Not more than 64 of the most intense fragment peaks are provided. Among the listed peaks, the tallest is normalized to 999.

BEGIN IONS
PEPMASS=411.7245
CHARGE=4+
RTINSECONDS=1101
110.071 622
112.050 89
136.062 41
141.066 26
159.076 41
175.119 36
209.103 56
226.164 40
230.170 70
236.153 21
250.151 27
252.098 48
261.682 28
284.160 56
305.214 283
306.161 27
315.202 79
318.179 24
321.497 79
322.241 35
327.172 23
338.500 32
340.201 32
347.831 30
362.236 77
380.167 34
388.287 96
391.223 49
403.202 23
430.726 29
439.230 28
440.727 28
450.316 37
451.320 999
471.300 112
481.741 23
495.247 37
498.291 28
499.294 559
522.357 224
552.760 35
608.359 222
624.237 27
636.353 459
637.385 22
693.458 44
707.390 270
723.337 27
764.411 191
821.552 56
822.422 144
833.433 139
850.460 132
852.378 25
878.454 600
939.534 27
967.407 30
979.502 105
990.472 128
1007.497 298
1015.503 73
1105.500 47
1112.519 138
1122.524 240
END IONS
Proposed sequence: [+304.2071]-GHHAGNEDAK[+304.2071]
Estimated confidence: confident
Modified residues: a TMTpro tag on the N-terminus and a TMTpro tag on K10
Chemical formula: C57[13C]14H112N18[15N]4O22
Monoisotopic mass: 1642.8673 Da
Matched intensity: 76%
Backbone bonds with an ion: 9 of 9
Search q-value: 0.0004
Source protein: Pyrroline-5-carboxylate reductase 3 (Pycr3, Q5PQJ6)
Species: Rattus norvegicus
Observed mass: 1642.869 Da
Stretches of unproven order: none
Interpreted peaks:
immonium H: 110.071
int(HA): 209.103
y1++: 226.164
b2++: 250.151
y2++: 261.682
tag ion: 305.214
b1: 362.236
int(HAGN): 380.167
b6-H2O++: 430.726
y1: 451.320
a2: 471.300
b7-H2O++: 495.247
b2: 499.294
y2: 522.357
b8-H2O++: 552.760
a3: 608.359
b3: 636.353
y3: 637.385
b4: 707.390
b5: 764.411
a6: 850.460
b6: 878.454
a7: 979.502
b7-NH3: 990.472
b7: 1007.497
b8-NH3: 1105.500
b8: 1122.524

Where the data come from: The sample derives from Rattus norvegicus. Experimental condition: material: hippocampus; time: young adult (8 weeks old at start); extract: phosphopeptide enrichment; tmt mix: ethanol gavage and water gavage rats; fraction: 10. The protein sample was treated with trypsin for digestion. For these measurements the instrument was Q Exactive HF.